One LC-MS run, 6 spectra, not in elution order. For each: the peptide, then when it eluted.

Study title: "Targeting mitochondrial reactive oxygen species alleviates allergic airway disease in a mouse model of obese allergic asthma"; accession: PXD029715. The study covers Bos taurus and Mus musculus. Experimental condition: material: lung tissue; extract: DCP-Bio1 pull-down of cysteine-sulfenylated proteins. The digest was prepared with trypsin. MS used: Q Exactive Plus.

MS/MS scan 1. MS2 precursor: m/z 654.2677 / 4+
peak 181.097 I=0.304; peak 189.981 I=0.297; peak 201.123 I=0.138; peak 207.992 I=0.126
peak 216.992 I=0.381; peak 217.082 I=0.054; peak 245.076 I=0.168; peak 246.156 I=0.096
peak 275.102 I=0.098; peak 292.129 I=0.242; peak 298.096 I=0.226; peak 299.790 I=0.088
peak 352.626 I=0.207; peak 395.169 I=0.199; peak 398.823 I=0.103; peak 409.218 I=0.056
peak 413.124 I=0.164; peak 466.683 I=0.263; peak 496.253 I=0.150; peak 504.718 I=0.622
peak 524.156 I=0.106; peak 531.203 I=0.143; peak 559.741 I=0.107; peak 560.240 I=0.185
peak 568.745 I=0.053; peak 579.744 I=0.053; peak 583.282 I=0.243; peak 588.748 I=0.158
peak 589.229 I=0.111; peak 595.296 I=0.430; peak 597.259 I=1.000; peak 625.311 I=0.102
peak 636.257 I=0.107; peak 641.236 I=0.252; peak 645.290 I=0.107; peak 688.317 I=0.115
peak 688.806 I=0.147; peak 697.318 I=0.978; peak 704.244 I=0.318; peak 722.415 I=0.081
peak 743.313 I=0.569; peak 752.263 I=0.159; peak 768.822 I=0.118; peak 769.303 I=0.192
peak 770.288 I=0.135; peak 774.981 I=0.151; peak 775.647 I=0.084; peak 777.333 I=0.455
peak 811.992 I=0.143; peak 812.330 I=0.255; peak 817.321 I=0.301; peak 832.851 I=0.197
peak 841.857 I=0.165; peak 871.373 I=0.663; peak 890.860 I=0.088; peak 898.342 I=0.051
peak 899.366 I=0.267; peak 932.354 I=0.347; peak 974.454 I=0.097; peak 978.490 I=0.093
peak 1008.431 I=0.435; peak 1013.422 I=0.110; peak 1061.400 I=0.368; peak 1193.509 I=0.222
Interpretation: YQC[Carbamidomethyl]HDIDEC[Carbamidomethyl]SLGQHQC[Carbamidomethyl]SSYAR
Reliability: 99%
Alternatives: nothing close
Annotated peaks: 201.123 = int. SL | 217.082 = int. DE-CO | 245.076 = int. DE | 246.156 = y2 | 275.102 = b2-NH3 | 292.129 = b2 | 298.096 = int. C[Carbamidomethyl]H | 352.626 = b5++ | 409.218 = y3 | 413.124 = int. C[Carbamidomethyl]HD | 466.683 = b7++ | 496.253 = y4 | 504.718 = y8++ | 531.203 = b8++ | 559.741 = y9-H2O++ | 560.240 = y9-NH3++ | 568.745 = y9++ | 583.282 = y5 | 588.748 = y10-NH3++ | 597.259 = y10++ | 645.290 = y11-NH3++ | 688.317 = y12-H2O++ | 688.806 = y12-NH3++ | 697.318 = y12++ | 704.244 = b5 | 743.313 = y6 | 768.822 = y13-NH3++ | 774.981 = y19+++ | 777.333 = y13++ | 832.851 = y14-H2O++ | 841.857 = y14++ | 871.373 = y7 | 890.860 = y15-NH3++ | 899.366 = y15++ | 932.354 = b7 | 1008.431 = y8 | 1013.422 = y17++ | 1061.400 = b8 | 1193.509 = y10
tR = 63.1 min

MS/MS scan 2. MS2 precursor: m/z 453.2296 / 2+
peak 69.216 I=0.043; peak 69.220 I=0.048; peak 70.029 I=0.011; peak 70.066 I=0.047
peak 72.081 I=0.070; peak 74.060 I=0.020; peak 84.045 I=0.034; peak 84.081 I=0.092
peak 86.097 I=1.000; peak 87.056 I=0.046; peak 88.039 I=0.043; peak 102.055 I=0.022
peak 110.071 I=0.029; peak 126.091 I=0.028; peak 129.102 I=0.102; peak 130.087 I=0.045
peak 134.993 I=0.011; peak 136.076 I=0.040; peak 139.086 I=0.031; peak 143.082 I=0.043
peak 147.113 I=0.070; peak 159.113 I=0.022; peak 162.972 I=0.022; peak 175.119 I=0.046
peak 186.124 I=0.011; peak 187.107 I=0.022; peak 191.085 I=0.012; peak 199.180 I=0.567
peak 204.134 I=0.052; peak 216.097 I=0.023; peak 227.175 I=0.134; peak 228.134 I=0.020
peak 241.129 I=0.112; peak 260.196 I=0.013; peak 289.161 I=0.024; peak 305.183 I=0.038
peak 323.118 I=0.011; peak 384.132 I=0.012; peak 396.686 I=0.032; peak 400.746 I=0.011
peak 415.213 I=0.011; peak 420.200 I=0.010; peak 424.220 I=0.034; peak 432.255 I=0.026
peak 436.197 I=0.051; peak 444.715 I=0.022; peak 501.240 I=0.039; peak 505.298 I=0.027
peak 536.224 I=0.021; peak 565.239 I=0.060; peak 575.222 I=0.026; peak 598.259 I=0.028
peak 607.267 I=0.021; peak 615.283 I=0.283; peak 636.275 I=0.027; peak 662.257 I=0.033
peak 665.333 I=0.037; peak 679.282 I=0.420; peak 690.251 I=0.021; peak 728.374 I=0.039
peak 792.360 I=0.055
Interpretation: LLNEM[Oxidation]NR
Reliability: 99%
Alternatives: nothing close
Annotated peaks: 84.045 = immonium E-H2O | 86.097 = immonium L/I | 87.056 = immonium N | 102.055 = immonium E | 175.119 = y1 | 199.180 = a2 | 227.175 = b2 | 228.134 = int. LN | 289.161 = y2 | 396.686 = y6++ | 436.197 = y3 | 444.715 = prec-NH3++ | 501.240 = y4-CH4SO | 565.239 = y4 | 615.283 = y5-CH4SO | 662.257 = y5-NH3 | 679.282 = y5 | 792.360 = y6
tR = 41.7 min

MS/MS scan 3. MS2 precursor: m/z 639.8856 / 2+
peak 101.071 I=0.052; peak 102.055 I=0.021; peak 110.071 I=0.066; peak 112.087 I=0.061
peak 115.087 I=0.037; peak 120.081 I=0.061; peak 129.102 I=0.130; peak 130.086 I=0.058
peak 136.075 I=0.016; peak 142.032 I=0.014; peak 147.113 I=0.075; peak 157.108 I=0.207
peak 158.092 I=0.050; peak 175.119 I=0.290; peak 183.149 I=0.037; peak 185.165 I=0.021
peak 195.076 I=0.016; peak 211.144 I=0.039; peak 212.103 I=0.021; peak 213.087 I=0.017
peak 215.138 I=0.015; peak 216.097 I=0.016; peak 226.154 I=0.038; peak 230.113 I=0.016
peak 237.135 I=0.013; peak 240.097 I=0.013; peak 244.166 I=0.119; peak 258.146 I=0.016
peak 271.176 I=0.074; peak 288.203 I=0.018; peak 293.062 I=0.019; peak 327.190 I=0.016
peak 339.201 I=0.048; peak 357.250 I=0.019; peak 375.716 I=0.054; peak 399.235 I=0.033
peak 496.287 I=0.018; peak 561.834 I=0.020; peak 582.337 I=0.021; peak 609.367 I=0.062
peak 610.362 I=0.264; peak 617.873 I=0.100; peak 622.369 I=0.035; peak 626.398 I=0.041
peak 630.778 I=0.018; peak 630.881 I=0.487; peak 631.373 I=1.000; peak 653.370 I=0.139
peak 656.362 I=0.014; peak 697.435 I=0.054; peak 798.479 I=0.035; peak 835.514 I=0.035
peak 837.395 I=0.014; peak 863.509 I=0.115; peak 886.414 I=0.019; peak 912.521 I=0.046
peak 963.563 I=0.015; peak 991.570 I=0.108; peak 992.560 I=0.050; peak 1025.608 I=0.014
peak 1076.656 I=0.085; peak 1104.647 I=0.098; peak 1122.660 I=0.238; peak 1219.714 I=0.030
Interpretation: RPLNTAPIQLR
Reliability: 99%
Alternatives: nothing close
Annotated peaks: 101.071 = immonium Q | 112.087 = immonium R-NH3 | 157.108 = y1-H2O | 158.092 = y1-NH3 | 175.119 = y1 | 183.149 = int. PL-CO | 211.144 = int. PL | 216.097 = int. NT | 237.135 = b2-NH3 | 271.176 = y2-NH3 | 288.203 = y2 | 327.190 = b6++ | 339.201 = int. PIQ | 375.716 = b7++ | 399.235 = y3-NH3 | 496.287 = b9++ | 561.834 = y10++ | 582.337 = b5 | 609.367 = y5-NH3 | 626.398 = y5 | 630.881 = prec-H2O++ | 631.373 = prec-NH3++ | 653.370 = b6 | 697.435 = y6 | 798.479 = y7 | 835.514 = a8 | 863.509 = b8 | 912.521 = y8 | 991.570 = b9 | 1025.608 = y9 | 1076.656 = a10 | 1104.647 = b10 | 1122.660 = y10
tR = 72.4 min

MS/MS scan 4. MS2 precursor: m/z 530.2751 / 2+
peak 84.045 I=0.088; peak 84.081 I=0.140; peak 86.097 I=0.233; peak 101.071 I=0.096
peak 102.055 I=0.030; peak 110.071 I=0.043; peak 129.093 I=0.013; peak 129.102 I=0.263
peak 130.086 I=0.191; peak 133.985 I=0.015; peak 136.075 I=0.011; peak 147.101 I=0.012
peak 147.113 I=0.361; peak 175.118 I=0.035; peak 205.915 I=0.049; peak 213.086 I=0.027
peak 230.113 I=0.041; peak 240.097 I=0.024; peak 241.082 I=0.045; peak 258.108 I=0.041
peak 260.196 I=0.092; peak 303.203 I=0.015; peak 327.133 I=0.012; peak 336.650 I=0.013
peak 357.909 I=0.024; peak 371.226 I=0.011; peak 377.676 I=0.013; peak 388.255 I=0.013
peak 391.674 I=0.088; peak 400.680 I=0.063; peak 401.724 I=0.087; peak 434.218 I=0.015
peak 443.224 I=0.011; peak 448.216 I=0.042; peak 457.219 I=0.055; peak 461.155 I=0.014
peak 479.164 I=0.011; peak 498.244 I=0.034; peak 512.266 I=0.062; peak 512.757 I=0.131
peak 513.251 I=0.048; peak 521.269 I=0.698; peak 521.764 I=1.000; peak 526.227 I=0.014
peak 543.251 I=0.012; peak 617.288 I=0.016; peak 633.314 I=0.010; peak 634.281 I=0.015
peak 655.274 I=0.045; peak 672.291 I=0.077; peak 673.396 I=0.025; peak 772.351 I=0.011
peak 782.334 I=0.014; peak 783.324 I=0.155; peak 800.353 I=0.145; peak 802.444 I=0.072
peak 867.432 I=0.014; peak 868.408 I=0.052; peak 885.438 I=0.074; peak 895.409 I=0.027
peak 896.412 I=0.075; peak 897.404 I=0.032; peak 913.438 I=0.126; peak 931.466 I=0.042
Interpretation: QEEREQIK
Reliability: 99%
Alternatives: nothing close
Annotated peaks: 84.045 = immonium E-H2O | 84.081 = immonium K-NH3 | 86.097 = immonium L/I | 101.071 = a1 | 102.055 = immonium E | 129.102 = y1-H2O | 130.086 = y1-NH3 | 147.113 = y1 | 230.113 = a2 | 240.097 = b2-H2O | 241.082 = b2-NH3 | 258.108 = b2 | 260.196 = y2 | 336.650 = b5++ | 371.226 = y3-NH3 | 388.255 = y3 | 391.674 = b6-H2O++ | 400.680 = b6++ | 401.724 = y6++ | 448.216 = b7-H2O++ | 457.219 = b7++ | 521.269 = prec-H2O++ | 521.764 = prec-NH3++ | 526.227 = b4-NH3 | 543.251 = b4 | 672.291 = b5 | 673.396 = y5 | 772.351 = a6 | 782.334 = b6-H2O | 783.324 = b6-NH3 | 800.353 = b6 | 802.444 = y6 | 885.438 = a7 | 896.412 = b7-NH3 | 913.438 = b7
tR = 27.5 min

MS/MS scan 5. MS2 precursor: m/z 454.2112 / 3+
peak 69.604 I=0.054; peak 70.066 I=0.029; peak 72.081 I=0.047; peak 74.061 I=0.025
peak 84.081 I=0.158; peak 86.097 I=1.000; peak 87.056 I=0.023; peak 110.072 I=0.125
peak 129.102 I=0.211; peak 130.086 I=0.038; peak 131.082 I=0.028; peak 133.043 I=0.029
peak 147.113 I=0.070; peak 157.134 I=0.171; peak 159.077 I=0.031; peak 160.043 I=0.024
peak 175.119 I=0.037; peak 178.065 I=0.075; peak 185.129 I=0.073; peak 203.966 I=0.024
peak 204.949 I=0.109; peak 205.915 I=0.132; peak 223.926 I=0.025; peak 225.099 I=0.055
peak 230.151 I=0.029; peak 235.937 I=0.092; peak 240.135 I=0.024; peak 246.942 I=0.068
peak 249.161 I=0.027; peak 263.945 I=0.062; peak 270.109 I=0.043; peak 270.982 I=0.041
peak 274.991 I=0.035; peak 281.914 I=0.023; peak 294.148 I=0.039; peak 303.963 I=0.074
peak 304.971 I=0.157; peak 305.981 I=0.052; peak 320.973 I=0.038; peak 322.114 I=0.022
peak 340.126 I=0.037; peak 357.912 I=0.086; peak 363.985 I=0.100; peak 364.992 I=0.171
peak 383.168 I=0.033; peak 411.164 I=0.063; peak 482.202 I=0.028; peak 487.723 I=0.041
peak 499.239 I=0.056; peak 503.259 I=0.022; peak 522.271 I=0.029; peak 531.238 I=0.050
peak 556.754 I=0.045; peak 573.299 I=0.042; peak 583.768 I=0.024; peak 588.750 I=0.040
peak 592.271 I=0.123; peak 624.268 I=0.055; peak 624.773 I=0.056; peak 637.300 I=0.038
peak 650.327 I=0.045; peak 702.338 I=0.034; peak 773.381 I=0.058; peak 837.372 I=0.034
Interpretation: LADSHAESANAM[Oxidation]K
Reliability: 99%
Alternatives: nothing close
Annotated peaks: 74.061 = y1++ | 84.081 = immonium K-NH3 | 86.097 = immonium L/I | 87.056 = immonium N | 110.072 = immonium H | 129.102 = y1-H2O | 130.086 = y1-NH3 | 147.113 = y1 | 157.134 = a2 | 185.129 = b2 | 230.151 = y2-CH4SO | 294.148 = y2 | 322.114 = int. DSH-H2O | 340.126 = int. DSH | 411.164 = int. ADSH | 487.723 = y9++ | 499.239 = y10-CH4SO++ | 531.238 = y10++ | 556.754 = y11-CH4SO++ | 573.299 = y6-CH4SO | 588.750 = y11++ | 592.271 = y12-CH4SO++ | 624.268 = y12++ | 624.773 = y12++ isotope | 637.300 = y6 | 702.338 = y7-CH4SO | 773.381 = y8-CH4SO | 837.372 = y8
tR = 31.1 min

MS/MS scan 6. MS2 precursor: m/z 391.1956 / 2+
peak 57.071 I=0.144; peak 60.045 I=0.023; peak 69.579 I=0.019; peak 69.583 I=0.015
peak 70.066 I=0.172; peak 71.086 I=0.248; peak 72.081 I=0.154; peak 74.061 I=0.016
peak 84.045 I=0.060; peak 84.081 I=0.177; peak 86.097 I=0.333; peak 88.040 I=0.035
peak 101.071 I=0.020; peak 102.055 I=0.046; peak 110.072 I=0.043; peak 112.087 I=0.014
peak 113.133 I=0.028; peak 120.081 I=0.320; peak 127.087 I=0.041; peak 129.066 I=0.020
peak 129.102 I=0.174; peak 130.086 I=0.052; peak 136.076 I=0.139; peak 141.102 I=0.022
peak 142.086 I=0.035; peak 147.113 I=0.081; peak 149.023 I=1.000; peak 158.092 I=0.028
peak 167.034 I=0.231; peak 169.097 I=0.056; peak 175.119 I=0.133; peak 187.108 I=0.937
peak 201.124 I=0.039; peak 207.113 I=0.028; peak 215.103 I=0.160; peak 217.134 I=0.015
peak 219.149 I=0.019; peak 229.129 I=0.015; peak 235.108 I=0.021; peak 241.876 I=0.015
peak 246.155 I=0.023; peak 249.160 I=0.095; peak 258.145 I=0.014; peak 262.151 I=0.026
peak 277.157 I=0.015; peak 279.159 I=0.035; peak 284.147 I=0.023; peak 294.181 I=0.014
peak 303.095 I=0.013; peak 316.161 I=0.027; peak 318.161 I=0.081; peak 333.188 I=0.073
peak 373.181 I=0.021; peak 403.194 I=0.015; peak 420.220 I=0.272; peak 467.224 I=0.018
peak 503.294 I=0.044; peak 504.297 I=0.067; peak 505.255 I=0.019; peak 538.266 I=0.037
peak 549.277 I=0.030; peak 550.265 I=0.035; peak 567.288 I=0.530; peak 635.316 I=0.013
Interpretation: DVFSSAR
Reliability: 95%
Alternatives: nothing close
Annotated peaks: 60.045 = immonium S | 72.081 = immonium V | 88.040 = a1 | 112.087 = immonium R-NH3 | 120.081 = immonium F | 158.092 = y1-NH3 | 175.119 = y1 | 187.108 = a2 | 207.113 = int. FS-CO | 215.103 = b2 | 229.129 = y2-NH3 | 235.108 = int. FS | 246.155 = y2 | 284.147 = y5++ | 316.161 = y3-NH3 | 333.188 = y3 | 403.194 = y4-NH3 | 420.220 = y4 | 549.277 = y5-H2O | 550.265 = y5-NH3 | 567.288 = y5
tR = 56.2 min